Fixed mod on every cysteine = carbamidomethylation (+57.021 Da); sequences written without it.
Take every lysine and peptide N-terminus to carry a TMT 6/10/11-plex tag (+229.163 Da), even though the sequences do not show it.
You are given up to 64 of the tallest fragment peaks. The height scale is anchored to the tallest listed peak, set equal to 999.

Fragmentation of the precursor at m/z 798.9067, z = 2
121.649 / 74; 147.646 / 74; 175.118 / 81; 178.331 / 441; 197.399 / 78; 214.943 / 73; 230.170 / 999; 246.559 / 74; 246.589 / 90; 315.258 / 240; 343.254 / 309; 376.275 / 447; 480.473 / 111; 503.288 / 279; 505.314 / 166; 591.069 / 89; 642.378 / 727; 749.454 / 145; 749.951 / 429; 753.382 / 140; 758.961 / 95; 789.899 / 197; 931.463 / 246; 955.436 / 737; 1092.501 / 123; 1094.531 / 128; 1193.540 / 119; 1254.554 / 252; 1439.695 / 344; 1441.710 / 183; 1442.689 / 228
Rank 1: LCYSSDHEK
Confidence in the match: 99%
Modified residues: only the fixed ones; Calculated monoisotopic mass: 1595.8019 Da; Precursor error: -1.9 ppm; Matched intensity: 65%; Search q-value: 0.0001; Organism: Homo sapiens; Observed mass: 1595.799 Da; Order not shown by the fragments: S5-D6
Fragment annotation: 376.275 [y1] | 505.314 [y2] | 642.378 [y3] | 931.463 [y6] | 1094.531 [y7] | 1254.554 [y8] | 343.254 [b1] | 503.288 [b2] | 753.382 [b4] | 955.436 [b6] | 1092.501 [b7] | 315.258 [a1] | 789.899 [prec-H2O^2] | 230.170 [intact tag]

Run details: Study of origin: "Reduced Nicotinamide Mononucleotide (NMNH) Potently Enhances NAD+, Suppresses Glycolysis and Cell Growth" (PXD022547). Sample source (organism): Homo sapiens. Experimental condition: material: cultured cells. Digestion: trypsin. Acquired on Orbitrap Fusion Lumos with HCD.